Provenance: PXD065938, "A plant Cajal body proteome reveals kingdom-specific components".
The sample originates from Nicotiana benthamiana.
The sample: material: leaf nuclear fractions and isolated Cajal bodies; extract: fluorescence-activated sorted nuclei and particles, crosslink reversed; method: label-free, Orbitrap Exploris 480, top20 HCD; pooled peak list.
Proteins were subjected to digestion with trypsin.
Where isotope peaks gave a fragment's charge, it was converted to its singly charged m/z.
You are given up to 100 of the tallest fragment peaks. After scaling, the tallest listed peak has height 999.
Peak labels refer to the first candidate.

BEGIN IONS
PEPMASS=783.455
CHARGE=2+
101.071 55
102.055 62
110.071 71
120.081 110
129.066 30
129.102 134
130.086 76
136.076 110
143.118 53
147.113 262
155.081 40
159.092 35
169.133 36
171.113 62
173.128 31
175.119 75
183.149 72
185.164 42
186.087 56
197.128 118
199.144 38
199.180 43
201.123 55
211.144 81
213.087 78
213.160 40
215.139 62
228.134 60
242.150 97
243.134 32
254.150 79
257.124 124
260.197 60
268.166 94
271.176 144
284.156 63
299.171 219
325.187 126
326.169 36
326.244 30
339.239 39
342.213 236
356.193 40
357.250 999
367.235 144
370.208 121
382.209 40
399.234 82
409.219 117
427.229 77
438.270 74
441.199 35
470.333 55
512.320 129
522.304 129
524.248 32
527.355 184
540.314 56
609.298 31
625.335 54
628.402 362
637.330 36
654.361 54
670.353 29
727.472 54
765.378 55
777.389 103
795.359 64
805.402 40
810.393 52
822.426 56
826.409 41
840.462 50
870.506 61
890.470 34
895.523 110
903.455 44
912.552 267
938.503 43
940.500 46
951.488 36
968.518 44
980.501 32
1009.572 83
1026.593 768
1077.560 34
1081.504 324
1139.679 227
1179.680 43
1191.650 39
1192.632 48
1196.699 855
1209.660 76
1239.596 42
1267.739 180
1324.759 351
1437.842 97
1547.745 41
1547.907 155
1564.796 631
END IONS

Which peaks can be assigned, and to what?
y1 147.11 | y2 260.20 | y3 357.25 | y4 470.33 | y5 527.36 | y6 628.40 | y7 727.47 | y9 912.55 | y10 1026.59 | y11 1139.68 | y12 1196.70 | y13 1267.74 | y14 1324.76 | y15 1437.84 | b2 129.07 | b3 242.15 | b4 299.17 | b5 370.21 | b6 427.23 | b7 540.31 | b8 654.36 | b11 938.50 | b14 1209.66 | y1-H2O 129.10 | y1-NH3 130.09 | y3-H2O 339.24 | y9-NH3 895.52 | y10-NH3 1009.57 | y12-NH3 1179.68 | b6-H2O 409.22 | b7-H2O 522.30 | b8-NH3 637.33 | b14-H2O 1191.65 | b14-NH3 1192.63 | a2 101.07 | a4 271.18 | a5 342.21 | a6 399.23 | a7 512.32 | internal GL-CO 143.12 | internal GL 171.11 | internal VT-CO 173.13 | internal LP-CO 183.15 | internal QG 186.09 | internal VT 201.12 | internal LP 211.14 | internal LN 228.13 | internal GLP 268.17 | internal LNQ 356.19

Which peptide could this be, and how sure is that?
AGLGAGLNQGVTGLPLK 0.99

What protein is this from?
Transcriptional corepressor LEUNIG (LOC104212582, A0A1U7V1C4, Nicotiana sylvestris), residues 238 to 254; it is shared, with other genes numbering 2.

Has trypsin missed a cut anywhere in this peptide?
No, none.

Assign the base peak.
m/z 357.250 is identified as y3, representing the last 3 residues (PLK), charge 1+.

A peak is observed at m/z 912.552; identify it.
m/z 912.552 is due to y9, that is, the last 9 residues (QGVTGLPLK), charge 1+.